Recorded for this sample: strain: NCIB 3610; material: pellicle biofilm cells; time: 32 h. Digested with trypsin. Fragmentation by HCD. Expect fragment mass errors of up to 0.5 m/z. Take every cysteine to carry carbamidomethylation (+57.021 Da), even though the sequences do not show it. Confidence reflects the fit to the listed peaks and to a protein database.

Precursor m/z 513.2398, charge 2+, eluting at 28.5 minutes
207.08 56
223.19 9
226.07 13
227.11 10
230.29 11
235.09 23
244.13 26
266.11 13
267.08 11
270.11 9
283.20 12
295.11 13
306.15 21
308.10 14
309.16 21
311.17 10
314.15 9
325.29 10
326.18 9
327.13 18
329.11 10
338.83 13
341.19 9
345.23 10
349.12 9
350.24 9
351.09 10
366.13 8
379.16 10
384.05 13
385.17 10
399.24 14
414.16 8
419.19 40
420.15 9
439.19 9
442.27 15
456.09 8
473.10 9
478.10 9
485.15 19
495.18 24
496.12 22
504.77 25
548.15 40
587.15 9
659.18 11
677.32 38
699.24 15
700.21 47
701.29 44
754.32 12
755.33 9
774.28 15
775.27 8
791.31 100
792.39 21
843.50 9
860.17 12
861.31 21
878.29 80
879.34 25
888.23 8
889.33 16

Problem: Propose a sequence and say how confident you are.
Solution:
- FSNEELMR [99%]

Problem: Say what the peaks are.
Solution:
306.15 → y2
419.19 → y3
548.15 → y4
677.32 → y5
791.31 → y6
878.29 → y7
235.09 → b2
349.12 → b3
478.10 → b4
774.28 → y6-NH3
861.31 → y7-NH3
207.08 → a2
420.15 → y3 M+1
775.27 → y6-NH3 M+1
792.39 → y6 M+1
879.34 → y7 M+1

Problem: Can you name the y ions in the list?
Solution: y2, y3, y4, y5, y6 and y7.

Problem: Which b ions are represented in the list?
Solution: b2, b3 and b4.